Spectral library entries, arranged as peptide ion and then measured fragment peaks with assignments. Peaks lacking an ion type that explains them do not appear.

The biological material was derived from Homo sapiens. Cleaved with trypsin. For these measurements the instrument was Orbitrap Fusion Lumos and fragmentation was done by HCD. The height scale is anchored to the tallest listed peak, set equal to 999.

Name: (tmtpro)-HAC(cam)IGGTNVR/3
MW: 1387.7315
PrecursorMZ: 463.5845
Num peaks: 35
110.072 74 immonium H
158.093 27 y1-NH3
175.119 148 y1
186.124 22 internal-NV-CO
198.087 15 internal-TN-H2O
204.080 19 internal-AC(cam)-CO
214.119 14 internal-NV
216.098 25 internal-TN
221.640 567 b1^2
232.075 53 internal-AC(cam)
257.159 188 b2^2
274.188 30 y2
305.215 67 cleaved tag
330.141 23 internal-GGTN
337.175 237 b3^2
371.204 40 y3-NH3
388.231 30 y3
393.717 13 b4^2
414.279 141 a1
442.274 543 b1
485.316 46 a2
489.278 33 y4
492.256 18 b7-H2O^2
513.311 343 b2
546.300 147 y5
585.311 32 y6-H2O
586.295 39 y6-NH3
603.321 999 y6
645.347 41 a3
673.342 88 b3
699.380 14 y7-NH3
716.405 353 y7
859.410 26 y8-NH3
876.435 213 y8
947.472 142 y9
Probability correct: 99%

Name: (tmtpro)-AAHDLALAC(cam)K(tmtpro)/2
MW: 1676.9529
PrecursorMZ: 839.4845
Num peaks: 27
305.214 212 cleaved tag
376.252 563 b1
419.294 57 a2
437.214 55 internal-AHDL
447.289 465 b2
451.320 293 y1
556.353 109 a3
584.348 373 b3
611.351 526 y2
616.343 84 y8^2
682.388 709 y3
699.375 999 b4
784.463 55 a5
795.472 487 y4
812.459 407 b5
830.479 226 parent-H2O^2
855.501 92 a6
866.509 489 y5
883.496 799 b6
968.582 114 a7
979.593 533 y6
996.580 575 b7
1067.616 449 b8
1094.620 365 y7
1227.645 132 b9
1231.679 312 y8
1302.716 313 y9
Probability correct: 99%

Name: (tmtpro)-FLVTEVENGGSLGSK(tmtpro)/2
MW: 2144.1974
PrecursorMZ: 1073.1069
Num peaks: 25
305.214 395 cleaved tag
424.288 302 a1
451.320 460 y1
452.283 974 b1
538.352 331 y2
565.367 999 b2
595.374 655 y3
664.435 858 b3
708.459 209 y4
765.483 345 b4
795.490 173 y5
852.509 124 y6
866.529 208 a5
876.517 150 b5-H2O
894.526 661 b5
909.533 318 y7
993.594 497 b6
1023.575 370 y8
1064.603 441 parent-NH3^2
1122.641 403 b7
1152.619 326 y9
1153.619 432 y9 iso1
1420.736 133 b11-NH3
1481.777 212 y12
1580.844 196 y13
Probability correct: 99%